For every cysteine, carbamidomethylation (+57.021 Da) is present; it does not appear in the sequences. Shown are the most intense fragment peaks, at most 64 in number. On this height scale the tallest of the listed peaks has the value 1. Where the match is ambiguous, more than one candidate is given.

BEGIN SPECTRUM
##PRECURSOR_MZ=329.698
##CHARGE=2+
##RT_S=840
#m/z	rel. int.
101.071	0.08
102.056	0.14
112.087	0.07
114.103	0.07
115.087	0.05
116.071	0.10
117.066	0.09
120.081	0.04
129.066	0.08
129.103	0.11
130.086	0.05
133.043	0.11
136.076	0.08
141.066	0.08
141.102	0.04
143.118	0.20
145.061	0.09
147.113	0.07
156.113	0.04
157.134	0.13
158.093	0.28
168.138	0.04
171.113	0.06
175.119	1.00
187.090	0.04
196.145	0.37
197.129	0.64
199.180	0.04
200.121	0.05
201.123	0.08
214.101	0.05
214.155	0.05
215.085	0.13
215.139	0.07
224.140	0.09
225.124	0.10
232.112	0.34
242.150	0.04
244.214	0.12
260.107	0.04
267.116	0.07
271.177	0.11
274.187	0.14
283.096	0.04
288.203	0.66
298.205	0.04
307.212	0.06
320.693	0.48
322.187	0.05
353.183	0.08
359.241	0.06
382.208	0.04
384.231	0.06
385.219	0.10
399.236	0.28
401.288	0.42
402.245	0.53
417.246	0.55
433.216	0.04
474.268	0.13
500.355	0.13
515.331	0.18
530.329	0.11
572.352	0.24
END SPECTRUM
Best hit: none found
Measured neutral mass: 657.381 Da

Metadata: Organisms in this study: Homo sapiens and Mus musculus. The study asks what sacsin, the protein lost in the neurodegenerative ataxia ARSACS, does in neurons. Endogenous sacsin was immunoprecipitated from SH-SY5Y cells differentiated into neurons, with SACS knockout cells as the negative control, to find its interactors. Label-free proteomics compared cerebella of 5-month-old Sacs knockout and wild-type mice (3 each, each injected twice). Conditions of this sample: strain: SH-SY5Y; material: SH-SY5Y cells differentiated into neurons; genotype: wild type; treatment: anti-sacsin immunoprecipitation; extract: sacsin immunoprecipitation eluate; method: Q Exactive HF. The digesting enzyme was trypsin. Fragmentation was carried out by HCD.